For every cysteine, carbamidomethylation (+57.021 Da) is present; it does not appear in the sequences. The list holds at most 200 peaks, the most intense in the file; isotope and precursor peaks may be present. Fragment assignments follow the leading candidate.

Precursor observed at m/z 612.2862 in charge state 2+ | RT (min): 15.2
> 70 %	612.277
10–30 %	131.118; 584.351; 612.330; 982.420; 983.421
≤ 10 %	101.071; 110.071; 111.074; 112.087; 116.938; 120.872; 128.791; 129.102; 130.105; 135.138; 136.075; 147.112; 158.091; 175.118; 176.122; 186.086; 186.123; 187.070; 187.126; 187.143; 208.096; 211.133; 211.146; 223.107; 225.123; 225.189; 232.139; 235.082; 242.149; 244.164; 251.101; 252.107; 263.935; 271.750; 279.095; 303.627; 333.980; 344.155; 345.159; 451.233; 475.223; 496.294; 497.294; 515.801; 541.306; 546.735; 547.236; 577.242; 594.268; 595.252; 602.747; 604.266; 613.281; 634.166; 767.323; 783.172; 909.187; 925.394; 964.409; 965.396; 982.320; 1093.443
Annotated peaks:
m/z 101.071: Q immonium
m/z 112.087: R-NH3 immonium
m/z 136.075: Y immonium
m/z 158.091: y1-NH3
m/z 175.118: y1
m/z 176.122: y1 iso1
m/z 186.086: int QG
m/z 187.070: int EG
m/z 225.123: b2-NH3
m/z 232.139: y2
m/z 242.149: b2
m/z 344.155: y3-NH3
m/z 475.223: y4
m/z 546.735: y10-H2O(2+)
m/z 547.236: y10-H2O(2+) iso1
m/z 604.266: y5
m/z 767.323: y6
m/z 925.394: y8
m/z 964.409: y9-H2O
m/z 965.396: y9-NH3
m/z 982.420: y9
m/z 983.421: y9 iso1
m/z 1093.443: y10-NH3
Best candidate: LQGGTYENEGR (prob. 0.99)
Modifications: none
Theoretical neutral mass: 1222.5578 Da
Explained intensity: 32%
Bonds covered: 7 of 10
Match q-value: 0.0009

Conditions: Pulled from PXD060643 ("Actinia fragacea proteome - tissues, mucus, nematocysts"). Sample: Actinia fragacea. Conditions of this sample: material: nematocysts; extract: SDT buffer protein extract, trypsin digest. Protease: trypsin. The instrument was Q Exactive HF.